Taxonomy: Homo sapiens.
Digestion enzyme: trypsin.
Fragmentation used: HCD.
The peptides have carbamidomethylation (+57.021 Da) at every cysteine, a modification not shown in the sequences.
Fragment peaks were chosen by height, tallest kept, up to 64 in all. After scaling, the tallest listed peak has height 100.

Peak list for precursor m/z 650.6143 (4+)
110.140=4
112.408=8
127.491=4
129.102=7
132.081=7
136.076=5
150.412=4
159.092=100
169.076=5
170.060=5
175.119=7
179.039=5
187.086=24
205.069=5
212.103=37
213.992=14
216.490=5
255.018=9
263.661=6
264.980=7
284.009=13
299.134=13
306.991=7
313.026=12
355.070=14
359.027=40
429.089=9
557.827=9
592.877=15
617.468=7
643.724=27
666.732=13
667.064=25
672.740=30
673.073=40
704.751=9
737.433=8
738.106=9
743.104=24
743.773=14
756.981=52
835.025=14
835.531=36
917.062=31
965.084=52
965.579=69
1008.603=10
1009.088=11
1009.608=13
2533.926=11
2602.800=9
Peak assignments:
175.12  y1 +R
592.88  y11++
756.98  y14++ +SKL
835.03  y16++ +GV
965.08  y18++ +PY
643.72  y18+++
1008.60  y19++ +S
672.74  y19+++
743.10  y21+++ +PN
299.13  internal PNS
136.08  immonium Y
159.09  immonium W
673.07  y19+++ M+1
965.58  y18++ M+1
Top candidate: EGWPNSPYGVSKLGVTVLSRILAR
Estimated confidence: highly likely
Calculated monoisotopic mass: 2598.4282 Da; Mass error: -0.0 ppm; Backbone bonds with an ion: 7 of 23; From protein: Carbonyl reductase [NADPH] 3 (CBR3, O75828); Location: 187-210; Stretches of unproven order: E1-W3, P4-N5, P7-Y8, G9-V10, S11-L13, G14-A23